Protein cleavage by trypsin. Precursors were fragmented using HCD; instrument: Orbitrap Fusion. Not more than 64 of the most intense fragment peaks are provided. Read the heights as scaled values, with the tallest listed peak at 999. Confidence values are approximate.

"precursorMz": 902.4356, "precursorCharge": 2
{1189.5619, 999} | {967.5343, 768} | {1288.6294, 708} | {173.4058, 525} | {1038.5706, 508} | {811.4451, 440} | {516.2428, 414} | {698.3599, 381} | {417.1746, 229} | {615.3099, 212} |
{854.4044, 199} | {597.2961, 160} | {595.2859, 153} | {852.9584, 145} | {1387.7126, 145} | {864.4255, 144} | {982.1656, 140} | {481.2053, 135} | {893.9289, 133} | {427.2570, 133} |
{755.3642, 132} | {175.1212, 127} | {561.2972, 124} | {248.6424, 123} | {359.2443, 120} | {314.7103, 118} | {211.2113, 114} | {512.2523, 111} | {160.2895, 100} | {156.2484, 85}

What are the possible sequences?
SGSNAVVC[Trioxidation]AGVIHSDLAR
Certainty: 90%

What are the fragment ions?
  175.1212 y(1)
  359.2443 y(3)
  561.2972 y(5)
  698.3599 y(6)
  811.4451 y(7)
  967.5343 y(9)
  1038.5706 y(10)
  1189.5619 y(11)
  595.2859 y(11) 2+
  1288.6294 y(12)
  1387.7126 y(13)
  417.1746 b(5)
  516.2428 b(6)
  615.3099 b(7)
  597.2961 b(7)-H2O
  893.9289 precursor-NH3 2+

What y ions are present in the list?
y1, y3, y5, y6, y7, y9, y10, y11, y12 and y13.

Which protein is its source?
Ribosome-binding ATPase YchF (ychF, A0A0D8FXZ4), residues 292 to 309.